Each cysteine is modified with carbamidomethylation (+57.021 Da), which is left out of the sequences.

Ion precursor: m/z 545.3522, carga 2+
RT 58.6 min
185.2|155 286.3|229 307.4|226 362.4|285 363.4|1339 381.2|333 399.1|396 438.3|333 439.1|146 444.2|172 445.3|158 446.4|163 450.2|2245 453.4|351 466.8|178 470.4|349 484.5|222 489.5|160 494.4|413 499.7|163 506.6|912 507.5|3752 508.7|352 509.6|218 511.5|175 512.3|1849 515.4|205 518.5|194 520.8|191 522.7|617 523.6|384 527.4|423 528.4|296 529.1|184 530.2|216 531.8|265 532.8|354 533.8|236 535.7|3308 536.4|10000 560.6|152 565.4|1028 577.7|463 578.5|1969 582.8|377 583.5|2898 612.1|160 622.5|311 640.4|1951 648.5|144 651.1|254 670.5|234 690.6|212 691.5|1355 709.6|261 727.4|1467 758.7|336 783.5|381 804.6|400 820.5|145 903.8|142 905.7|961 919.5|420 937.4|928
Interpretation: ALTLIAGSPLK[Label:13C(6)]
Posterior probability: 0.99
Alternatives: -
Formula: C44[13C]6H90N12O14
Calculated mass: 1088.6901 Da
Precursor error: -0.2 ppm
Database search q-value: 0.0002
Protein match: Cullin-associated NEDD8-dissociated protein 1 (Cand1, Q6ZQ38)
Neutral mass: 1088.690 Da
Stretches of unproven order: A1-L2, P9-L10
Annotation:
536.4	precursor-H2O(2+)
507.5	y5
583.5	b6
450.2	y4
578.5	y6
640.4	b7
512.3	b5
727.4	b8
691.5	y7
363.4	y3
565.4	b6-H2O
905.7	y9
937.4	b10
919.5	b10-H2O
494.4	b5-H2O
804.6	y8
453.4	y9(2+)
381.2	b4-H2O
622.5	b7-H2O
709.6	b8-H2O
286.3	b3
484.5	a5

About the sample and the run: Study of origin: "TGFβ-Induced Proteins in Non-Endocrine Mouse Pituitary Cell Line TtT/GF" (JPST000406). The sample comes from Mus musculus. The sample: strain: TtT/GF; material: cultured cells; silac mix: vehicle (light) and SB431542 TGFβ receptor I inhibitor (heavy); fraction: fraction 13. Enzymatic digestion was performed using trypsin. Recorded on LTQ Orbitrap. Fragment masses are of low resolution, good to about 0.5 m/z.